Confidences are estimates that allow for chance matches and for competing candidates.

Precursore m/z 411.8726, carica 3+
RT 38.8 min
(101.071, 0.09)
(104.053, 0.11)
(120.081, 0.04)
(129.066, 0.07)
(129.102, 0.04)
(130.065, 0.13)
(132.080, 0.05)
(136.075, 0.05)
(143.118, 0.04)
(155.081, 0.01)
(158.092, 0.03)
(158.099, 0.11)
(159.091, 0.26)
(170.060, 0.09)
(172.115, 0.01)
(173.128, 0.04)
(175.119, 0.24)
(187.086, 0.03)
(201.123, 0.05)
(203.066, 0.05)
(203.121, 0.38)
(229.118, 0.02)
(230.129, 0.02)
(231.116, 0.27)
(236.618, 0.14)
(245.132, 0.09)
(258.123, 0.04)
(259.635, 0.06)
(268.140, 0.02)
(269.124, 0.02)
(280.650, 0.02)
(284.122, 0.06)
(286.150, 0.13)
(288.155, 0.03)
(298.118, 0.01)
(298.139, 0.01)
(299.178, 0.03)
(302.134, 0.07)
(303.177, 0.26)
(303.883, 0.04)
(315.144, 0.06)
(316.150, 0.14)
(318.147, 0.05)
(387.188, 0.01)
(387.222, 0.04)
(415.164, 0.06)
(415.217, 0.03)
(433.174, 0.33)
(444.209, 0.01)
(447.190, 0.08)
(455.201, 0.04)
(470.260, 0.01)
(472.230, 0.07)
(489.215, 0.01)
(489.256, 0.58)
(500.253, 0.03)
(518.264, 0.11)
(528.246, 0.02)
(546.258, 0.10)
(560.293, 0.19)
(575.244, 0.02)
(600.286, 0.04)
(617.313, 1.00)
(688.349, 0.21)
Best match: MVSDIAGAWQR - very strong, 99%
Mods: none
Calculated monoisotopic mass: 1232.5972 Da
Precursor error: -1.0 ppm
Explained intensity: 83%
Neutral mass: 1232.596 Da
Order not shown by the fragments: M1-V2
Identified fragments: 101.071 [Q immonium]; 104.053 [M immonium]; 129.066 [int(AG)]; 158.092 [y1-NH3]; 159.091 [W immonium]; 175.119 [y1]; 201.123 [int(DI-CO)]; 203.066 [int(SD)]; 203.121 [a2]; 229.118 [int(DI)]; 230.129 [int(AW-CO)]; 231.116 [b2]; 236.618 [y3-NH3++]; 245.132 [y3++]; 258.123 [int(AW)]; 280.650 [y4++]; 284.122 [int(VSD-H2O)]; 286.150 [y2-NH3]; 298.139 [int(SDI-H2O)]; 302.134 [int(VSD)]; 303.177 [y2]; 315.144 [int(WQ)]; 316.150 [int(SDI)]; 318.147 [b3]; 387.188 [int(SDIA)]; 415.164 [b4-H2O]; 415.217 [int(VSDI)]; 433.174 [b4]; 472.230 [y3-NH3]; 489.256 [y3]; 518.264 [a5]; 528.246 [b5-H2O]; 546.258 [b5]; 560.293 [y4]; 600.286 [y5-NH3]; 617.313 [y5]; 688.349 [y6]

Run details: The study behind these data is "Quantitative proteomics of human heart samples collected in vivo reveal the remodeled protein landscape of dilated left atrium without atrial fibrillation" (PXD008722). Organism(s): Homo sapiens. Tissue homogenized, TCA precipitated, reduced/alkylated, Lys-C/trypsin in-solution digest, C18 SepPak desalting, high-pH reversed-phase prefractionation into 12 fractions; nano-LC C18 1 h gradient, Q Exactive HF, positive ESI, data-dependent Top12 HCD. Experimental condition: material: right atrium biopsy; clinical group: mitral valve regurgitation; fraction: 2. Proteins were cut into peptides with trypsin. The technique used to fragment the peptides was HCD.